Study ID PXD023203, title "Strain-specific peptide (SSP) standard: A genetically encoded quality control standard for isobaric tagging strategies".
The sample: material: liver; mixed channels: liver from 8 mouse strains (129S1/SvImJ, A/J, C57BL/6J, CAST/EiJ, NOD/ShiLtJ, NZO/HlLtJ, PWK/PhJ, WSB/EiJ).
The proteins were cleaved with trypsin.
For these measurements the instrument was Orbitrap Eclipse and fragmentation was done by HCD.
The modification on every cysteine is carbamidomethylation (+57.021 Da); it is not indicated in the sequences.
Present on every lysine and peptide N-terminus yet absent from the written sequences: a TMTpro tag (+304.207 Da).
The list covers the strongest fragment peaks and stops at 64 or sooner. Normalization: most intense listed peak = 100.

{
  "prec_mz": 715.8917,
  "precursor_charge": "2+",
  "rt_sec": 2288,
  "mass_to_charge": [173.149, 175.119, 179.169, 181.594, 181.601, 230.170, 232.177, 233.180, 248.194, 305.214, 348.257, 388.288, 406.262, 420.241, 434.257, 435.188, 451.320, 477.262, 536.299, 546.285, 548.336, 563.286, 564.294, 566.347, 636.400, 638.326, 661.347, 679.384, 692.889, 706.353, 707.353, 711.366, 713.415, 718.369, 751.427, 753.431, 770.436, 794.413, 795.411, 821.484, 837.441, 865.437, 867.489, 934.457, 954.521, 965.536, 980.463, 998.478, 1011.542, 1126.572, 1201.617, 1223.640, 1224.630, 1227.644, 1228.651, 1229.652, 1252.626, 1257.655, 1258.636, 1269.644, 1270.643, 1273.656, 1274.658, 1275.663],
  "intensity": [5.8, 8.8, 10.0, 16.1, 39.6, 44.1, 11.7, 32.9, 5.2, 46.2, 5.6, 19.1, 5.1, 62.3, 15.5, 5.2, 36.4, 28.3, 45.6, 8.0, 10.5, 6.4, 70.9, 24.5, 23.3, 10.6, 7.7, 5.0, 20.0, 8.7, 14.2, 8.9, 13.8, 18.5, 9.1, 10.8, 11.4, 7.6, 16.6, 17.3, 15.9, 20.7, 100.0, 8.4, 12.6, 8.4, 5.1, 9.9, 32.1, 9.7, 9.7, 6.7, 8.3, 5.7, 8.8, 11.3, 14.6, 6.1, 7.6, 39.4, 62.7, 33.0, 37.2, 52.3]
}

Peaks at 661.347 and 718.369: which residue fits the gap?
Here the gap is 57.022, a match for glycine (G) with its residue mass of 57.021.

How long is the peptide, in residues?
Peptide length = 8 residues.

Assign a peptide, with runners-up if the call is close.
* DGSPGFS(+27.99)K (prob. 90%)

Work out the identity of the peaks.
867.49	y5
564.29	b3
420.24	b1
305.21	tag ion
536.30	a3
451.32	y1
1011.54	y7
477.26	b2
566.35	y2
865.44	b6
718.37	b5
837.44	a6
713.42	y3
954.52	y6
770.44	y4
548.34	y2-H2O
546.29	b3-H2O
661.35	b4
980.46	b7

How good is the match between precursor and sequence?
Against the calculated m/z of 715.8922, the error is -0.7 ppm.

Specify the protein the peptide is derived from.
Glycine N-methyltransferase (Gnmt, Q9QXF8), residues 231 to 238.

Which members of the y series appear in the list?
y1, y2, y3, y4, y5, y6 and y7.

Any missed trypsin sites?
Zero missed sites.